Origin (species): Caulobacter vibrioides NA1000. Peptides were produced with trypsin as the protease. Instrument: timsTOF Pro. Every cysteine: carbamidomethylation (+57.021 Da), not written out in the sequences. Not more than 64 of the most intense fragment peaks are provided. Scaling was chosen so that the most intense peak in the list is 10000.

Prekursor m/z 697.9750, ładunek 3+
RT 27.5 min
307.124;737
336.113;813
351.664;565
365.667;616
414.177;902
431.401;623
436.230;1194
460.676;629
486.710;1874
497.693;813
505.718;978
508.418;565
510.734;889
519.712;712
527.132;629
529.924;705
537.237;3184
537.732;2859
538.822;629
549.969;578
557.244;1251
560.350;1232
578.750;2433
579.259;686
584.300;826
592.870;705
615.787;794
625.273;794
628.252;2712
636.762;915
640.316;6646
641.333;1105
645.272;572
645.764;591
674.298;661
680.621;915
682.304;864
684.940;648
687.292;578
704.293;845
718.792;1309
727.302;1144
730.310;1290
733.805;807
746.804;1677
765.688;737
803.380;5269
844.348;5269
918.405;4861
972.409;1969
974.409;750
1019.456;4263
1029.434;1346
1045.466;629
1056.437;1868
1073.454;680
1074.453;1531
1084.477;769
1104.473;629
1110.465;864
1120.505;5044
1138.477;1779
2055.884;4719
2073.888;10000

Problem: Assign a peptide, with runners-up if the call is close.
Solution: RDENNTNQTTDYGFNFR (almost certain, 99%)

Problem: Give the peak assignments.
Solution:
m/z 436.230: y3
m/z 486.710: b8²⁺
m/z 537.237: b9²⁺
m/z 578.750: b10-H2O²⁺
m/z 615.787: y10-H2O²⁺
m/z 636.762: b11-NH3²⁺
m/z 640.316: y5
m/z 645.272: b11²⁺
m/z 730.310: b6
m/z 746.804: b13-NH3²⁺
m/z 803.380: y6
m/z 844.348: b7
m/z 918.405: y7
m/z 972.409: b8
m/z 1019.456: y8
m/z 1045.466: a9
m/z 1056.437: b9-NH3
m/z 1073.454: b9
m/z 1120.505: y9